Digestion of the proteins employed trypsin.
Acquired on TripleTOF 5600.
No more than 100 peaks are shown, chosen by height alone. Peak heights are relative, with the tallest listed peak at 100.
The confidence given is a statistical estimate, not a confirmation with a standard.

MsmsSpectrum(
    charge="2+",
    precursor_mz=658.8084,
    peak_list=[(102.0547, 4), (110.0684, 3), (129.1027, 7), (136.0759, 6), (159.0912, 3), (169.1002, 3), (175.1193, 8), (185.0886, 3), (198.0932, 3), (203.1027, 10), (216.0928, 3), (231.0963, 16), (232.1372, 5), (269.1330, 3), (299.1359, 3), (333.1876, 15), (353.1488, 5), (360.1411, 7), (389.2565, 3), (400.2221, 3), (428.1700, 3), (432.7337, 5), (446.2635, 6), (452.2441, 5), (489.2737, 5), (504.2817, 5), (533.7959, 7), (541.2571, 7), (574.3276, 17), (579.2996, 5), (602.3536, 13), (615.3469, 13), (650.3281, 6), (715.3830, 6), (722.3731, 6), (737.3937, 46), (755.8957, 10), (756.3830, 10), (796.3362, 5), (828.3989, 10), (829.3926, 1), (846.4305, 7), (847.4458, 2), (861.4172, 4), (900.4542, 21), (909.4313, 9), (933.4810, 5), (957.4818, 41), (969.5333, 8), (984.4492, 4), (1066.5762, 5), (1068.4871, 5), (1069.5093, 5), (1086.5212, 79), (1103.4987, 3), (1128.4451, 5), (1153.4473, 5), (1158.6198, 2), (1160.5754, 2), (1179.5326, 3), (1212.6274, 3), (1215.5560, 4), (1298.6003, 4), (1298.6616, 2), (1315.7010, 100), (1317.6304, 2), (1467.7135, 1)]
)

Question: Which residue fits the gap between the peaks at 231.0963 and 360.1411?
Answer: With a residue mass of 129.0426, glutamate (E) matches the gap of 129.0448.

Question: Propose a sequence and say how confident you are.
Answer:
- TEEGYYQITGR, 99%

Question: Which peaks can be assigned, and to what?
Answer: 1086.5212: y9, 737.3937: y6, 957.4818: y8, 900.4542: y7, 574.3276: y5, 231.0963: b2, 333.1876: y3, 203.1027: a2, 175.1193: y1, 360.1411: b3, 136.0759: Imm-Y, 446.2635: y4, 232.1372: y2, 1069.5093: y9-17, 102.0547: Imm-E, 984.4492: b8, 1215.5560: y10

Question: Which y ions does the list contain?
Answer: y1, y2, y3, y4, y5, y6, y7, y8, y9 and y10.

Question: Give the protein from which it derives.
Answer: Acetyl-coenzyme A synthetase (ACSS1, A0A4X1V6Y3), residues 522 to 532 (shared; other genes: 6).

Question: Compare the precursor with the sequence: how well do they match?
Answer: By calculation the m/z is 658.8095, which means an error of -1.7 ppm.